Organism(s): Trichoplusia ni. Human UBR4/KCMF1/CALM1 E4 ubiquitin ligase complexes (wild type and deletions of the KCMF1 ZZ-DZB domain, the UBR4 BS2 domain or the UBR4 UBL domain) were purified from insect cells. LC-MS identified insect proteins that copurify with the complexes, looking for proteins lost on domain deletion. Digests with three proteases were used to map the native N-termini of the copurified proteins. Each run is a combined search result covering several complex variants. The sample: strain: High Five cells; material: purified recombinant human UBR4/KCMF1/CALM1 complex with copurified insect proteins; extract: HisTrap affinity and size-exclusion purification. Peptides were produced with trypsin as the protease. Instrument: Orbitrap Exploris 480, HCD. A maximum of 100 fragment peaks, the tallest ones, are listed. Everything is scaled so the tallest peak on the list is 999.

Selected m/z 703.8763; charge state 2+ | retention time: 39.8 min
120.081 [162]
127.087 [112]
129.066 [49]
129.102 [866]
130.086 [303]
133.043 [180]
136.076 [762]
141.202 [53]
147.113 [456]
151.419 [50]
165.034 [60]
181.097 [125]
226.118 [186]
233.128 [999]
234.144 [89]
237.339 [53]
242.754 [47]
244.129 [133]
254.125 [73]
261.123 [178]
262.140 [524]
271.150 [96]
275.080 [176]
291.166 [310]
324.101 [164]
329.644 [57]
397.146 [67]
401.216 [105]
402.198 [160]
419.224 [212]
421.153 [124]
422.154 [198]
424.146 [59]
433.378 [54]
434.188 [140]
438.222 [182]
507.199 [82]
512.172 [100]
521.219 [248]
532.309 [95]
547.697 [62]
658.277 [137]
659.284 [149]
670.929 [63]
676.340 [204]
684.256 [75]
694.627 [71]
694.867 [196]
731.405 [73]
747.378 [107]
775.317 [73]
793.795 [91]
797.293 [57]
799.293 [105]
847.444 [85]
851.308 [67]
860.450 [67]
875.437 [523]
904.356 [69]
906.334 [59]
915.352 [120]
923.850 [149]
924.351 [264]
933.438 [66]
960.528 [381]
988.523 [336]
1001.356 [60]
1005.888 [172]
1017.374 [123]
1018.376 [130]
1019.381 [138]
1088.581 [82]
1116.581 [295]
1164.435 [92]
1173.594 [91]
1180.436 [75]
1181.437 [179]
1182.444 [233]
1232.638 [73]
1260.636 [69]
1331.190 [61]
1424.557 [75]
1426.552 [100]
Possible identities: {"GGRYLEAQIQGSK": "99%"}
Elemental formula: C60H99N19O20
Theoretical neutral mass: 1405.7314 Da
Share of listed intensity explained: 46%
Backbone bonds with an ion: 9 of 12
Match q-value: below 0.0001
Source protein: Cytokine-like nuclear factor N-PAC (LOC113502935, A0A7E5WIG1)
Measured neutral mass: 1405.738 Da
Stretches of unproven order: G1-R3, Y4-L5
Labelled peaks:
mz,ion
147.113,y1
234.144,y2
291.166,y3
419.224,y4
532.309,y5
731.405,y7
860.450,y8
271.150,b3
676.340,b6
747.378,b7
875.437,b8
438.222,b8(2+)
988.523,b9
1116.581,b10
1173.594,b11
1260.636,b12
129.102,y1-H2O
130.086,y1-NH3
401.216,y4-H2O
402.198,y4-NH3
254.125,b3-NH3
847.444,a8
960.528,a9
1088.581,a10
1232.638,a12
694.867,p-H2O(2+)
136.076,Y immonium